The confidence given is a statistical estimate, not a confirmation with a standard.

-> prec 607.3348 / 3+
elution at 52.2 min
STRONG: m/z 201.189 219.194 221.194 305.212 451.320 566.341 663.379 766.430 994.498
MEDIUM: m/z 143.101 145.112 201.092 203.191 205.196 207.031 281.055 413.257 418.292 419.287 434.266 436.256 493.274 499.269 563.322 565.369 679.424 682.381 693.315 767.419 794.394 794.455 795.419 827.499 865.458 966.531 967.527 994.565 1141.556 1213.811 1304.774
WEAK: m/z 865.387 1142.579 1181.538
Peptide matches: {"[iTRAQ8plex]-MGIGMAEFLDK[iTRAQ8plex]": 0.99}
Modified residues: an iTRAQ 8-plex tag on the N-terminus and an iTRAQ 8-plex tag on K11
Monoisotopic mass: 1818.9833 Da
Precursor mass error: -0.4 ppm
Intensity explained: 43%
Cleavages seen: 8 of 10
Protein: Squalene synthase (FDFT1, P37268)
Residues: 150-160
Organism: Homo sapiens
Precursor neutral mass: 1818.983 Da
Residues the ladder does not order: I3-G4, M5-A6
Assignments:
305.212 → intact tag
436.256 → b(1)
451.320 → y(1)
493.274 → b(2)
566.341 → y(2)
663.379 → b(4)
679.424 → y(3)
865.458 → b(6)
994.498 → b(7)
1141.556 → b(8)

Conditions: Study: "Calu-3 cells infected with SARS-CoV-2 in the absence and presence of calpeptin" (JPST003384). The origin of the sample is Homo sapiens. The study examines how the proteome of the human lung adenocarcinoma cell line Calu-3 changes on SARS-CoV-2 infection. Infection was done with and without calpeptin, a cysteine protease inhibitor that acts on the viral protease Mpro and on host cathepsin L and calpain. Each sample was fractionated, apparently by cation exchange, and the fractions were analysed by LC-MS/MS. The sample: strain: Calu-3; material: cells. Proteins were subjected to digestion with trypsin. Measurements were performed with TripleTOF 5600 as the instrument.